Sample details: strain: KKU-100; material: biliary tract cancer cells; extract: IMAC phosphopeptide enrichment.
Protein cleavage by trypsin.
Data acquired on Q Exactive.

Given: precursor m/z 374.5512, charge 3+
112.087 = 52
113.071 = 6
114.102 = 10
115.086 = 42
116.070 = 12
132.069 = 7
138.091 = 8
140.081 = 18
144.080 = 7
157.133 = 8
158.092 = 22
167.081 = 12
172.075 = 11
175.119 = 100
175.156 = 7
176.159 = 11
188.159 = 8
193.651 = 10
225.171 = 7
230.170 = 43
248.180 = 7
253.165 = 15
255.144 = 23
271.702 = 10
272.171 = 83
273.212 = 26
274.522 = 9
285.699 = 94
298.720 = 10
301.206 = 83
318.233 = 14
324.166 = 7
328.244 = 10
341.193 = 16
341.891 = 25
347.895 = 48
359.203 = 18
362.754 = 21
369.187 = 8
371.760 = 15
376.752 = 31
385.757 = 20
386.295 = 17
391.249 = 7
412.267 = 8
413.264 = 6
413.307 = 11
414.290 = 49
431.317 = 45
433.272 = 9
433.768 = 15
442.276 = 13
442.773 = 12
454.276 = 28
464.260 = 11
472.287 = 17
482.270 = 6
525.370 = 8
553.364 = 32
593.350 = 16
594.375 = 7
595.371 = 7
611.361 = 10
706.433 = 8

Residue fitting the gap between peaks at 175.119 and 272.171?
gap=97.052; residue=proline (P); residue mass=97.053

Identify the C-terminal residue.
Arginine (R).

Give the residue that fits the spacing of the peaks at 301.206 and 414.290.
The difference is 113.084, which corresponds to leucine or isoleucine (L/I), residue mass 113.084.

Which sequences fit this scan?
(tmt)-AIRIS(ph)PR
Match confidence: 99%

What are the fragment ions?
  112.087 imm R-NH3
  158.092 y1-NH3
  175.119 y1
  230.170 cleaved tag
  255.144 y2-NH3
  272.171 y2
  273.212 a1
  285.699 b3 2+
  301.206 b1
  341.193 y3-H3PO4
  341.891 prec-H3PO4 3+
  376.752 b5-H3PO4 2+
  386.295 a2
  414.290 b2
  454.276 y4-H3PO4
  553.364 b3-NH3

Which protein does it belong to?
Uncharacterized protein KIAA0232 (KIAA0232, Q92628), residues 1099 to 1105.

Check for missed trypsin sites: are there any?
1 skipped, after R3.

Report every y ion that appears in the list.
y1 and y2.

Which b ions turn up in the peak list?
b1, b2 and b3.